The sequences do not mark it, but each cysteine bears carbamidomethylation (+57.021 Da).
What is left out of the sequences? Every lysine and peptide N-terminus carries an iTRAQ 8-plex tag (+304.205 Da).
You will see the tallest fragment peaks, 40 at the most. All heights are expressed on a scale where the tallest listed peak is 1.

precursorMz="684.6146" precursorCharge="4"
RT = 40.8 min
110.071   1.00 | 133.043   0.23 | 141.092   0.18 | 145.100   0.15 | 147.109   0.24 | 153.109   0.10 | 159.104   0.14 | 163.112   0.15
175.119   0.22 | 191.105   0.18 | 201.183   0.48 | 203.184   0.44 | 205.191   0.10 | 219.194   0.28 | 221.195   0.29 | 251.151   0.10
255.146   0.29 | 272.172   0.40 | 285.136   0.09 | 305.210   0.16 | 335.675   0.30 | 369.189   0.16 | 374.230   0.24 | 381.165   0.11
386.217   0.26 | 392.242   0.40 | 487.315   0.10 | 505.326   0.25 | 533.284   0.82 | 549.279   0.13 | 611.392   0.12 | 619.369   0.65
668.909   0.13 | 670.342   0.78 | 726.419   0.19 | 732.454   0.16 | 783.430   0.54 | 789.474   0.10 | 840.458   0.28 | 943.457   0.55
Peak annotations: 110.071: imm. H, 533.284: y(4)+, 670.342: y(5)+, 619.369: b(3)+, 943.457: y(7)+, 783.430: y(6)+, 272.172: y(2)+, 392.242: b(1)+, 335.675: y(5)++, 255.146: y(2)-NH3+, 840.458: b(10)++, 386.217: y(3)+, 505.326: b(2)+, 133.043: imm. C(cam), 175.119: y(1)+, 726.419: b(8)++, 732.454: b(4)+, 369.189: y(3)-NH3+, 305.210: intact tag, 668.909: b(7)++, 611.392: b(6)++, 789.474: b(5)+, 251.151: LH internal, 487.315: b(2)-H2O+, 285.136: HF internal
Peptide: SLNLGKDDNNLCLHFNPR
Posterior probability: 99%
PTMs: only the fixed ones | Formula: C104[13C]14H191N35[15N]2O35S | Calculated monoisotopic mass: 2734.4434 Da | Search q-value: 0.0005 | Observed mass: 2734.429 Da | Cleavage: one end was not made by the enzyme | Order not fixed by the main ion series: none

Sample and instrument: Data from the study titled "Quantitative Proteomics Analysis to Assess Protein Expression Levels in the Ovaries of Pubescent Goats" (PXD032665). Organism of origin: Capra hircus. The sample was digested using trypsin. Spectra were acquired on Q Exactive HF.